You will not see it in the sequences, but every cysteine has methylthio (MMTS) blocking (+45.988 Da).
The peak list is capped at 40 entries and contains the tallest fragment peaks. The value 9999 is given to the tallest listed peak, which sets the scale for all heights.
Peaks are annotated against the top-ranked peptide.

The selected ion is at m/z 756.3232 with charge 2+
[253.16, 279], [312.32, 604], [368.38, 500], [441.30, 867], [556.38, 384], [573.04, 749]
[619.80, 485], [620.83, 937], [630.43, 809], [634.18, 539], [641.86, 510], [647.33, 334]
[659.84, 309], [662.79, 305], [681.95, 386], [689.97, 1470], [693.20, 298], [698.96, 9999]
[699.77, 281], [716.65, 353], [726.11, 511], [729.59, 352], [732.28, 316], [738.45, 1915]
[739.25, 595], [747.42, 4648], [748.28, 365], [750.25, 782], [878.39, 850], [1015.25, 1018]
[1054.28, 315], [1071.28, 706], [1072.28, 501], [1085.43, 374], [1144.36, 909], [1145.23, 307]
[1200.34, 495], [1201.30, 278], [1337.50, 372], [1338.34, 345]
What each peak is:
312.32  y2 +HR
441.30  y3 +E
556.38  y4 +D
693.20  y5 +H
750.25  y6 +G
878.39  y7 +K
1015.25  y8 +H
1144.36  y9 +E
630.43  y10^2+ +D
698.96  y11^2+ +H
253.16  b2 +DH
634.18  b5 +DEH
1071.28  b9
1200.34  b10 +E
1337.50  b11 +H
732.28  y6-H2O
689.97  y11-H2O^2+
1054.28  b9-NH3
747.42  parent-H2O^2+
1072.28  b9 isotope
1145.23  y9 isotope
1201.30  b10 isotope
1338.34  b11 isotope
Best candidate: DHDEHKGHDEHR
Confidence in the match: 99%
Error: +1.4 ppm; Bonds covered: 11 of 11; Protein match: Uncharacterized protein (BEMITA_LOCUS13451, A0A9P0AID0); Taxon: Bemisia tabaci

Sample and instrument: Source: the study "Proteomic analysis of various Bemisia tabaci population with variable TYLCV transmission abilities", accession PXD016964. Sampled organism(s): Bemisia tabaci. Conditions of this sample: material: whole adult insects; medium: cotton seedlings. Peptides were generated by digestion with trypsin. Recorded on LTQ Orbitrap Velos. Fragment masses are of low resolution, good to about 0.5 m/z.